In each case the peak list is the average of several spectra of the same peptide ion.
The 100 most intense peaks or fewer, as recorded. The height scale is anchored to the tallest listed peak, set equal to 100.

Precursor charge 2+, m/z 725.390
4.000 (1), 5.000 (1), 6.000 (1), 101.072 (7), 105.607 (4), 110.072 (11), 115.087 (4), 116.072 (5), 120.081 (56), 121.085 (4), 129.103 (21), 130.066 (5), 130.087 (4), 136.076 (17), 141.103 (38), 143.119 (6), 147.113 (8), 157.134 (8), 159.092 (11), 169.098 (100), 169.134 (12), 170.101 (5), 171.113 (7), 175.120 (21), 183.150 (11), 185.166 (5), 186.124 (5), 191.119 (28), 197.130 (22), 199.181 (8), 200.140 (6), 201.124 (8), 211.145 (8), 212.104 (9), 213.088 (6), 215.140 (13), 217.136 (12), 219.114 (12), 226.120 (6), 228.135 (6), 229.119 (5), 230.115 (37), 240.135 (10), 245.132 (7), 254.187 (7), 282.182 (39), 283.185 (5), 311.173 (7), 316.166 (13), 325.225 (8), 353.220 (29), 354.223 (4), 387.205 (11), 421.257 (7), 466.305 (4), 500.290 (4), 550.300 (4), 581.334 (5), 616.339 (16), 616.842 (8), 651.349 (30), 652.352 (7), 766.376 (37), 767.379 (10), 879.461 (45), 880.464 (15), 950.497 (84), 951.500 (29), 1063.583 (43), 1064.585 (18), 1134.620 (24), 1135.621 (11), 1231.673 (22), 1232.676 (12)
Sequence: AFPAIALDTEFVR (prob. 99%)
Modified residues: none | Elemental formula: C68H104N16O19 | Intensity explained: 73% | Backbone bonds with an ion: 10 of 12 | Protein: Ribonuclease D (rnd, P09155) | Protein positions: 21-33 | Organism: Escherichia coli
Peak annotations: 175.12 -> y1, 421.26 -> y3, 550.30 -> y4, 651.35 -> y5, 766.38 -> y6, 879.46 -> y7, 950.50 -> y8, 1063.58 -> y9, 1134.62 -> y10, 1231.67 -> y11, 616.34 -> y11^2, 219.11 -> b2, 316.17 -> b3, 387.21 -> b4, 500.29 -> b5, 191.12 -> a2, 141.10 -> int(PA-CO), 169.10 -> int(PA), 201.12 -> int(LD-CO), 217.14 -> int(FP-CO), 229.12 -> int(LD), 245.13 -> int(FP), 282.18 -> int(PAI), 353.22 -> int(PAIA), 466.31 -> int(PAIAL), 581.33 -> int(PAIALD), 120.08 -> F immonium, 121.09 -> F immonium+i, 170.10 -> int(PA)+i, 283.19 -> int(PAI)+i, 354.22 -> int(PAIA)+i, 616.84 -> y11^2+i, 652.35 -> y5+i, 767.38 -> y6+i, 880.46 -> y7+i, 951.50 -> y8+i, 1064.59 -> y9+i, 1135.62 -> y10+i, 1232.68 -> y11+i

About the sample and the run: This sample is of Escherichia coli origin. Fragmented by HCD.